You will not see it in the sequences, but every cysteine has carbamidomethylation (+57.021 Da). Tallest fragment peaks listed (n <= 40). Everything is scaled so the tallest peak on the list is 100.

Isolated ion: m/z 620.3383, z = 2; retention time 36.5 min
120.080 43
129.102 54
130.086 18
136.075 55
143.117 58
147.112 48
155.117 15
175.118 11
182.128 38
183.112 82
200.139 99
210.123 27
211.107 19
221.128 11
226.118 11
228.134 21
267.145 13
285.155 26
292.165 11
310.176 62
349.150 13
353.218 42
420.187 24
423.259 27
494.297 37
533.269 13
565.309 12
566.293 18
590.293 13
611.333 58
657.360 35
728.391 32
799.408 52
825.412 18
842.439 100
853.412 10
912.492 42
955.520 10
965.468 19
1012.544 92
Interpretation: QVGINAYALYK - 0.99
PTMs: none | Monoisotopic mass: 1238.6659 Da | Mass error: -3.1 ppm | Explained intensity: 74% | Backbone bonds with an ion: 9 of 10 | Precursor neutral mass: 1238.662 Da
Explained peaks:
mz,ion
129.10,y1-H2O
130.09,y1-NH3
136.08,immonium Y
147.11,y1
200.14,a2
210.12,b2-H2O
211.11,b2-NH3
228.13,b2
267.15,b3-H2O
285.16,b3
292.17,y2-H2O
310.18,y2
349.15,internal NAY
420.19,internal NAYA
423.26,y3
494.30,y4
565.31,b6-H2O
566.29,b6-NH3
611.33,parent-H2O++
657.36,y5
728.39,y6
799.41,b8-H2O
825.41,y7-NH3
842.44,y7
912.49,b9-H2O
955.52,y8
1012.54,y9

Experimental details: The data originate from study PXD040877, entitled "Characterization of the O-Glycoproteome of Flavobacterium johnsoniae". Source organism: Flavobacterium johnsoniae UW101. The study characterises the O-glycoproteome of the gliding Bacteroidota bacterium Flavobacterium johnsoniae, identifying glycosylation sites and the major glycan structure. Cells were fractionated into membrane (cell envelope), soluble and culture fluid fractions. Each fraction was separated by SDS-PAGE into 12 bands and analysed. Enzyme used for proteolysis: trypsin. Data were collected on Orbitrap Fusion Lumos.